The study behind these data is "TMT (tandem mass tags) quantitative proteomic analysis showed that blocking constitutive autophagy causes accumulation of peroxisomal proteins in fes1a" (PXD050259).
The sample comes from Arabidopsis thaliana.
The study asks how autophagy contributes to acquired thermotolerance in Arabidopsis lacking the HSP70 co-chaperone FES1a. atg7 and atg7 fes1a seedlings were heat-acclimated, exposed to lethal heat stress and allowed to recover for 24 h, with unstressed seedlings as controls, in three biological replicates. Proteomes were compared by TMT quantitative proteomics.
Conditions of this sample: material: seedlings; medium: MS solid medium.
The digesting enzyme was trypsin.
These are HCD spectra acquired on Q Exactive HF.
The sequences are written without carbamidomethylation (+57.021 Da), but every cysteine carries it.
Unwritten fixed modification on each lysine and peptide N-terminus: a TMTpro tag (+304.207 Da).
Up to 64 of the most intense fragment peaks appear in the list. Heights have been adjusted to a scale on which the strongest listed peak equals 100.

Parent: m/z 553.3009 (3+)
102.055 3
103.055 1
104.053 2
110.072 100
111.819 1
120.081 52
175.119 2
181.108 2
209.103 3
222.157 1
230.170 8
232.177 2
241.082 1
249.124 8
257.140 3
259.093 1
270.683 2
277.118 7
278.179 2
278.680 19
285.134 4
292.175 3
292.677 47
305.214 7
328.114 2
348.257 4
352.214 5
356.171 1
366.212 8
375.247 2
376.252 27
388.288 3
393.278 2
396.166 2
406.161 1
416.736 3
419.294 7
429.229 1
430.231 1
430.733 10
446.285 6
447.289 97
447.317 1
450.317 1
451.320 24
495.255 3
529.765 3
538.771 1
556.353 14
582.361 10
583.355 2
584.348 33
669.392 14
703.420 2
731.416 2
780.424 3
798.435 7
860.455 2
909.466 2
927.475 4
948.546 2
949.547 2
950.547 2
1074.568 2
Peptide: AAHFEESMK, 99%
Calculated monoisotopic mass: 1656.8791 Da | Bond coverage: 8 of 8 | Residues the ladder does not order: none
Marked peaks:
102.055 3 E immonium
103.055 1 ?
104.053 2 M immonium
110.072 100 H immonium
111.819 1 ?
120.081 52 F immonium
175.119 2 ?
181.108 2 AH-CO internal
209.103 3 AH internal
222.157 1 ?
230.170 8 ?
232.177 2 ?
241.082 1 EE-H2O internal
249.124 8 FE-CO internal
257.140 3 HF-CO internal
259.093 1 EE internal
270.683 2 ?
277.118 7 FE internal
278.179 2 ?
278.680 19 ?
285.134 4 HF internal
292.175 3 ?
292.677 47 b3++
305.214 7 cleaved tag
328.114 2 ?
348.257 4 a1+
352.214 5 ?
356.171 1 AHF internal
366.212 8 b4++
375.247 2 ?
376.252 27 b1+
388.288 3 ?
393.278 2 ?
396.166 2 ?
406.161 1 FEE internal
416.736 3 ?
419.294 7 a2+
429.229 1 ?
430.231 1 ?
430.733 10 b5++
446.285 6 ?
447.289 97 b2+
447.317 1 ?
450.317 1 ?
451.320 24 y1+
495.255 3 b6++
529.765 3 b7-H2O++
538.771 1 b7++
556.353 14 a3+
582.361 10 y2+
583.355 2 ?
584.348 33 b3+
669.392 14 y3+
703.420 2 a4+
731.416 2 b4+
780.424 3 y4-H2O+
798.435 7 y4+
860.455 2 b5+
909.466 2 y5-H2O+
927.475 4 y5+
948.546 2 ?
949.547 2 ?
950.547 2 ?
1074.568 2 ?